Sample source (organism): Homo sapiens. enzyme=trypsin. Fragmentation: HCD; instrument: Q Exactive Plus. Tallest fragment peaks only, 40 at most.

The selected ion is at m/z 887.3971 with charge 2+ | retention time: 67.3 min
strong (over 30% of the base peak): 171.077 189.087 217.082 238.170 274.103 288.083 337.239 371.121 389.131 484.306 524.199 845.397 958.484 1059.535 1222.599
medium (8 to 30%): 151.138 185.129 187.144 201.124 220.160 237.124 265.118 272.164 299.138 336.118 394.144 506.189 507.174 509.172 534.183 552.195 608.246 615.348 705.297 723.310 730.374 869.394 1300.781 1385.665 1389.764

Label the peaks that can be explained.
1059.535 (y(9)), 389.131 (b(4)), 217.082 (b(2)), 238.170 (y(2)), 1222.599 (y(10)), 958.484 (y(8)), 288.083 (int(DGD)), 845.397 (y(7)), 189.087 (a(2)), 484.306 (y(4)), 371.121 (b(4)-H2O), 337.239 (y(3)), 524.199 (a(5)), 274.103 (b(3)), 615.348 (y(5)), 552.195 (b(5)), 1385.665 (y(11)), 151.138 (y(1)), 534.183 (b(5)-H2O), 336.118 (int(GDY)), 730.374 (y(6)), 509.172 (int(DDMF)), 265.118 (int(YT)), 237.124 (int(YT-CO)), 220.160 (y(2)-H2O), 394.144 (int(DMF))

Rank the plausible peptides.
TDGDYYTLDDMFVSK[Label:2H(4)]
Assignment confidence: high, 99%